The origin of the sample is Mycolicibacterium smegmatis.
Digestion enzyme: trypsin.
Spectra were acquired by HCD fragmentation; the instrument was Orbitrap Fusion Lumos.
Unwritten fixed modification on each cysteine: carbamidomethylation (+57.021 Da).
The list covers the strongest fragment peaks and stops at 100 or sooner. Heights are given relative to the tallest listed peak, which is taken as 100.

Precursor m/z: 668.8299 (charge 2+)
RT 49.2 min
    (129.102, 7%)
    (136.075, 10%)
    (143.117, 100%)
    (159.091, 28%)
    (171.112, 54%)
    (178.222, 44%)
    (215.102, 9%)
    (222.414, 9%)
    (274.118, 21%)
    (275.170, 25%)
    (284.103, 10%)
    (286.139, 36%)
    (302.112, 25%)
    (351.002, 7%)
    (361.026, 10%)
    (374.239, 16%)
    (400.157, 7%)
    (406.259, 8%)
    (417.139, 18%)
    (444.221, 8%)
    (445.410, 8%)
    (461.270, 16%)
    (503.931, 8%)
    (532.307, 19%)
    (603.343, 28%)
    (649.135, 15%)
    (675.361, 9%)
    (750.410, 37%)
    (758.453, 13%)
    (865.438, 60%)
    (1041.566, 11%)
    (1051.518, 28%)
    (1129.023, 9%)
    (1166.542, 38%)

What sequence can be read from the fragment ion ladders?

The precursor, m/z 668.8299 with charge state 2+, has neutral mass 1335.645 Da.

y series from the C-terminal end, starting value H2O + H+ (19.018):
y 275.170: +256.152 = a mass that would fit K + Q
y 374.239: +99.069 = V
y 461.270: +87.031 = S
y 532.307: +71.037 = A
y 603.343: +71.036 = A
y 750.410: +147.067 = F
y 865.438: +115.028 = D
y 1051.518: +186.080 = W
y 1166.542: +115.024 = D
What is left from the last y ion to MH+: 170.11 = a mass that would fit A + V, or G + L/I

b series (read from the N-terminus; start 1.007, a proton):
b2 171.112: +170.105 = a mass that would fit A + V, or G + L/I
b3 286.139: +115.027 = D

These steps get as far as {170.105}DWDFAASV{256.152}, leaving the gaps open.

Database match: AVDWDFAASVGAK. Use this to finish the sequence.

AV weighs 170.106, for the gap of 170.105.
GAK weighs 256.154, for the gap of 256.152.
The whole peptide comes to 1335.646 Da, against 1335.645 measured.

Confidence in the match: firm
Identified fragments:
* 129.102 = y1-H2O
* 143.117 = a2
* 159.091 = immonium W
* 171.112 = b2
* 215.102 = VD internal
* 274.118 = DW-CO internal
* 275.170 = y3
* 286.139 = b3
* 302.112 = DW internal
* 374.239 = y4
* 417.139 = DWD internal
* 461.270 = y5
* 532.307 = y6
* 603.343 = y7
* 750.410 = y8
* 865.438 = y9
* 1051.518 = y10
* 1166.542 = y11